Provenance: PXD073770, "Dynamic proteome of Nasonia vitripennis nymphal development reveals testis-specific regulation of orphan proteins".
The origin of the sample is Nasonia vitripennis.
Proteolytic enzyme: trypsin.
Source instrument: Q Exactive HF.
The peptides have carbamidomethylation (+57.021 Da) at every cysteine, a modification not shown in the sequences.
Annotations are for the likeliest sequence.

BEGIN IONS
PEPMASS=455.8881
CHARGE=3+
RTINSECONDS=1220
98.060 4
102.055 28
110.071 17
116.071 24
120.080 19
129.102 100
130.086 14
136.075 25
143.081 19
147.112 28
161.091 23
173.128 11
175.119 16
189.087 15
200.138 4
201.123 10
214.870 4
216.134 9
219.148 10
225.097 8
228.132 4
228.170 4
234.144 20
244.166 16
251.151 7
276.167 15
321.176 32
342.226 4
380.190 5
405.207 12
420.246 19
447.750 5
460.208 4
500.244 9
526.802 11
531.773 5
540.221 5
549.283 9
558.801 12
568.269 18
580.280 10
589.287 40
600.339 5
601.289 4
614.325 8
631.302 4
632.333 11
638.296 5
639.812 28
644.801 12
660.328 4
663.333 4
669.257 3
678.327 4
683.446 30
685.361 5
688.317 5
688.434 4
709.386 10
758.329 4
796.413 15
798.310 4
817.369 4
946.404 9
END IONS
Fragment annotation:
ion	m/z
y(1) +K	147.112
y(2) +S	234.144
y(3) +S	321.176
y(3)(2+)	161.091
y(4) +V	420.246
y(5) +E	549.283
y(6) +E	678.327
y(9)(2+) +RLD	531.773
y(10)(2+) +D	589.287
y(11)(2+) +T	639.812
b(2) +ST	189.087
b(4) +DR	460.208
b(6) +LD	688.317
b(7) +E	817.369
b(8) +E	946.404
y(1)-H2O	129.102
y(1)-NH3	130.086
y(2)-H2O	216.134
y(6)-H2O	660.328
y(10)-H2O(2+)	580.280
y(11)-NH3(2+)	631.302
DRLD internal	500.244
imm. E	102.055
Possible sequences:
1. STDRLDEEVSSK [secure, 99%]
Formula: C54H92N16O25
Calculated mass: 1364.6420 Da
Error: +0.4 ppm
Bond coverage: 10 of 11
Protein match: Uncharacterized protein (A0A7M7TCT7)
Residues: 990-1001
Species: Nasonia vitripennis
Order not fixed by the main ion series: L5-D6